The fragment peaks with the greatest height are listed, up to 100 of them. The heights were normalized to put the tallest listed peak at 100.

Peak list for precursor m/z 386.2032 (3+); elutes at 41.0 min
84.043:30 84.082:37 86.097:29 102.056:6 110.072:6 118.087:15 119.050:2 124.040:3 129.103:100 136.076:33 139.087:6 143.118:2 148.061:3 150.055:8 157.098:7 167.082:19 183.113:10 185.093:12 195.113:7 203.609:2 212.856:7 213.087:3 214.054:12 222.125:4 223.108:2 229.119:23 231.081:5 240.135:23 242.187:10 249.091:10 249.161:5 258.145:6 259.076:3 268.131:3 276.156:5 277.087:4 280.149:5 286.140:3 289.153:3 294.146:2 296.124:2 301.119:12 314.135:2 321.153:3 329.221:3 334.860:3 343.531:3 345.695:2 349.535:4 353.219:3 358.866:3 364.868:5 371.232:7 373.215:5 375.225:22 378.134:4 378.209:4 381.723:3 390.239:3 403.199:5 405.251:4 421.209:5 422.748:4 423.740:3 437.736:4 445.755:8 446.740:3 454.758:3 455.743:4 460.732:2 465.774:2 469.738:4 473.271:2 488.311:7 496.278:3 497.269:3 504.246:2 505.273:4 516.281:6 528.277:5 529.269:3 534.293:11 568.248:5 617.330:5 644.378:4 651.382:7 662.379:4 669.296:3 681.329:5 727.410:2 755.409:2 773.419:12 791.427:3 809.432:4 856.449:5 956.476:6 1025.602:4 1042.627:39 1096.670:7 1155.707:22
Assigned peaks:
y1 118.09
y3 375.23
y4 488.31
y5 651.38
y6++ 390.24
y7++ 454.76
y8++ 528.28
b2 249.09
b3 378.13
b5 669.30
b7++ 455.74
y2-H2O 229.12
y6-NH3++ 381.72
y7-H2O++ 445.76
y8-CH4SO++ 496.28
b2-CH4SO 185.09
b2-H2O 231.08
b3-CH4SO 314.14
b7-H2O++ 446.74
precursor-CH4SO+++ 364.87
int(LKE-H2O) 353.22
int(LKE) 371.23
int(EKY-H2O) 403.20
int(KYL) 405.25
int(EKY) 421.21
int(EKYL) 534.29
int(M(ox)EKY) 568.25
Imm-E-H2O 84.04
Imm-K-NH3 84.08
Imm-L/I 86.10
Imm-E 102.06
Imm-Y 136.08
Proposed sequence: TM(ox)EKYLKEV (near certain)
PTMs: oxidation on M2
Molecular formula: C51H85N11O17S
Monoisotopic mass: 1155.5846 Da
Precursor error: +2.8 ppm
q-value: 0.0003
Protein: Choline kinase alpha (CHKA, P35790)
Taxon: Homo sapiens
Observed mass: 1155.588 Da

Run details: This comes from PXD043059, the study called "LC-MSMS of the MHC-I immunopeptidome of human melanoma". The sample under study is from Homo sapiens. Recorded for this sample: extract: MHC class I immunoprecipitated peptides. These peptides were analyzed without prior protease digestion. Run on orbitrap.